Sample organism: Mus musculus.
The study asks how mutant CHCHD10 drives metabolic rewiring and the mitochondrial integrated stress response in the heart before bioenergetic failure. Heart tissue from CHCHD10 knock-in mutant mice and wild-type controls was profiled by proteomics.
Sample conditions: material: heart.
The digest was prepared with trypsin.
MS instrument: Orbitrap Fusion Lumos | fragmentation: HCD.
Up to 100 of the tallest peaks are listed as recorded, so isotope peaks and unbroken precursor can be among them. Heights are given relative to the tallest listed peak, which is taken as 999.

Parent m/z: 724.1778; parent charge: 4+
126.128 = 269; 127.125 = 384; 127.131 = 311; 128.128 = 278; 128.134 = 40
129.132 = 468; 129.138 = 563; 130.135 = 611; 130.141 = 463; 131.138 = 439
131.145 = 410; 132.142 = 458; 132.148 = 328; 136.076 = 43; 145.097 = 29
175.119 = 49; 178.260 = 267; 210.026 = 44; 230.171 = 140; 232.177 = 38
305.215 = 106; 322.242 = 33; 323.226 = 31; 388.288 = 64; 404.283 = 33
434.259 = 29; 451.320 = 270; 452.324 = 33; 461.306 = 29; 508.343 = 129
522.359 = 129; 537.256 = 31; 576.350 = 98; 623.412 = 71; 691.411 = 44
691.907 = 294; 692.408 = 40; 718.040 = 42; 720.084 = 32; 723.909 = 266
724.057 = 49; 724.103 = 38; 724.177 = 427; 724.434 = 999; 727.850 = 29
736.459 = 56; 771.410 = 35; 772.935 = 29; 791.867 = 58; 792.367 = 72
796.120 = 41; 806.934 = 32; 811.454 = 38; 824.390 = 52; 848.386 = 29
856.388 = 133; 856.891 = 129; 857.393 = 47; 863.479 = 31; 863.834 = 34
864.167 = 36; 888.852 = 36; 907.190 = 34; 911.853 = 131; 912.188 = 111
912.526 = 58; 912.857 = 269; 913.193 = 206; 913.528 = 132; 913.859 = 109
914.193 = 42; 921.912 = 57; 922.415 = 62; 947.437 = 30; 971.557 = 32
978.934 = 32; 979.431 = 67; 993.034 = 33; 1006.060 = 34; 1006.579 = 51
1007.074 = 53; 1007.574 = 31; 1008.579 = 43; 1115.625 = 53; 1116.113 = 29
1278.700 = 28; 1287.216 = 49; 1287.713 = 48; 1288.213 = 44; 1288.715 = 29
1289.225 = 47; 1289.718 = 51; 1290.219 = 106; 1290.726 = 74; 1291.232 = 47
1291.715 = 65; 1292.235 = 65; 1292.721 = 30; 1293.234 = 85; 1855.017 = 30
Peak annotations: 451.320 is y1 +K[+304.2071], 508.343 is y2 +G, 736.459 is y4 +LD, 434.259 is b1 +[+304.2071]-E, 576.350 is b5^2+, 771.410 is b8^2+ +C[+57.0215]TE, 806.934 is b9^2+ +A, 863.479 is b10^2+ +L, 720.084 is b11^3+ +K[+304.2071], 796.120 is b13^3+ +LD, 724.177 is parent^4+, 305.215 is intact tag, 126.128 is tag reporter, 127.125 is tag reporter, 127.131 is tag reporter, 128.128 is tag reporter, 128.134 is tag reporter, 129.132 is tag reporter, 129.138 is tag reporter, 130.135 is tag reporter, 130.141 is tag reporter, 131.138 is tag reporter, 131.145 is tag reporter, 132.142 is tag reporter, 132.148 is tag reporter, 452.324 is y1 iso1, 724.434 is parent^4+ iso1
Call: [+304.2071]-EAVK[+304.2071]DC[+57.0215]TEALK[+304.2071]LDGK[+304.2071] (high, 99%)
PTMs: a TMTpro tag on the N-terminus, a TMTpro tag on K4, carbamidomethylation on C6, a TMTpro tag on K11 and a TMTpro tag on K15 | Chemical formula: C102[13C]28H221N23[15N]8O38S | Precursor mass error: +2.9 ppm | Matched intensity: 59% | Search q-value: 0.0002 | Protein: Mitochondrial import receptor subunit TOM34 (Tomm34, Q9CYG7) | Location: 245-259 | Organism: Mus musculus | Precursor neutral mass: 2892.682 Da